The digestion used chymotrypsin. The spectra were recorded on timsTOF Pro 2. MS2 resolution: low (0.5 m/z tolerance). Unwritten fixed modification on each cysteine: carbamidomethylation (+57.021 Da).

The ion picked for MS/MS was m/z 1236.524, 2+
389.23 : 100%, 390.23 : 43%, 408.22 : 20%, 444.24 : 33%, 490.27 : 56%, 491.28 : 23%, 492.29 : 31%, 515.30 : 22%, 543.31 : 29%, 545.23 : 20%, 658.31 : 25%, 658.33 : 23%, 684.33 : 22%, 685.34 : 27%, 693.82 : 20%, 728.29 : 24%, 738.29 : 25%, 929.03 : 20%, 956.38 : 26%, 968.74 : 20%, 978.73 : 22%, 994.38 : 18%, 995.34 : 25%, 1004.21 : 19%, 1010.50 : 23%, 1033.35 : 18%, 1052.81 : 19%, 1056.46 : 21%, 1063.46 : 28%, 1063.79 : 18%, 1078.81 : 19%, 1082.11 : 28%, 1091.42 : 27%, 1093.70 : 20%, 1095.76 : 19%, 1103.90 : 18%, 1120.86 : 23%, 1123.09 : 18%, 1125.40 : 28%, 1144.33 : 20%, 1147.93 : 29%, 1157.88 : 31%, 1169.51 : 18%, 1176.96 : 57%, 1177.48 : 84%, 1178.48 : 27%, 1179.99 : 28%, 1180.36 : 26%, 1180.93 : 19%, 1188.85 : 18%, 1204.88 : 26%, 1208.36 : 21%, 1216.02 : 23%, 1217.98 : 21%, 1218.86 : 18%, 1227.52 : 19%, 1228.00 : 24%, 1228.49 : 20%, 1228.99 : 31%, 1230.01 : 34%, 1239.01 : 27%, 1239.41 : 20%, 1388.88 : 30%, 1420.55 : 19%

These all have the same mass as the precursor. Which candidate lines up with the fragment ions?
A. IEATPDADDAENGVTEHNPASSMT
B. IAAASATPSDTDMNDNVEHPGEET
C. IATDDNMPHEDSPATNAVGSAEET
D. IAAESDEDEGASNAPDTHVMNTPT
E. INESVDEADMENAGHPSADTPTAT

Option E. b and y ions matched to peaks: 2 for A, 4 for B, 8 for C, 4 for D and 12 for E.

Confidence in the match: probable, 90%
Peak labels: {"389.23": "y4", "444.24": "b4", "490.27": "y5", "491.28": "y5 M+1", "515.30": "a5", "543.31": "b5", "658.31": "b6", "956.38": "b9-NH3", "1123.09": "y22^2", "1125.40": "y12", "1177.48": "b23^2", "1179.99": "y23^2", "1227.52": "prec-H2O^2"}